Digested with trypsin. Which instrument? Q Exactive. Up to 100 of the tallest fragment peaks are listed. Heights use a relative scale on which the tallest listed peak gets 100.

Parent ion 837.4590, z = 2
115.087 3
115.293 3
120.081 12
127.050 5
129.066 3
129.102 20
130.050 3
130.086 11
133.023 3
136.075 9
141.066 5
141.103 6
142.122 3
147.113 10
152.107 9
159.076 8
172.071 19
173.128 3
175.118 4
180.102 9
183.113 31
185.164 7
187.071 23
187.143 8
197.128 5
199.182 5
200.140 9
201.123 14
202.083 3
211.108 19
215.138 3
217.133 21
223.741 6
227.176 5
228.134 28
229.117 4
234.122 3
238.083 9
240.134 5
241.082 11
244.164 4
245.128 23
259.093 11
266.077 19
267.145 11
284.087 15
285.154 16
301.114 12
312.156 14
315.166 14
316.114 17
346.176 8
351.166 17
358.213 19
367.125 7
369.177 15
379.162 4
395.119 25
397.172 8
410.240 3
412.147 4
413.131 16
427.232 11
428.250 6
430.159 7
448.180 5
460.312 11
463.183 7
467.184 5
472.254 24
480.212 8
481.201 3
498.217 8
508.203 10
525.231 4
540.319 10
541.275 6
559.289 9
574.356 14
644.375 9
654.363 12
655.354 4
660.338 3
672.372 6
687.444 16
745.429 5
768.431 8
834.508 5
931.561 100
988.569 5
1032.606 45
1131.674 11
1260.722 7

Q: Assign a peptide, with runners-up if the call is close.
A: LNGEEVTPFLNSLLK [0.99]

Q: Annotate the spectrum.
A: 120.081 [imm. F], 129.102 [y1-H2O], 130.086 [y1-NH3], 147.113 [y1], 200.140 [a2], 211.108 [b2-NH3], 228.134 [b2], 267.145 [b3-H2O], 285.154 [b3], 301.114 [internal NGE], 315.166 [internal LNS], 316.114 [internal GEE], 346.176 [internal TPF], 358.213 [internal PFL], 397.172 [b4-NH3], 428.250 [internal LNSL], 430.159 [internal NGEE], 460.312 [y4], 472.254 [internal PFLN], 525.231 [b5-H2O], 559.289 [internal PFLNS], 574.356 [y5], 672.372 [internal PFLNSL], 687.444 [y6], 834.508 [y7], 931.561 [y8], 1032.606 [y9], 1131.674 [y10], 1260.722 [y11]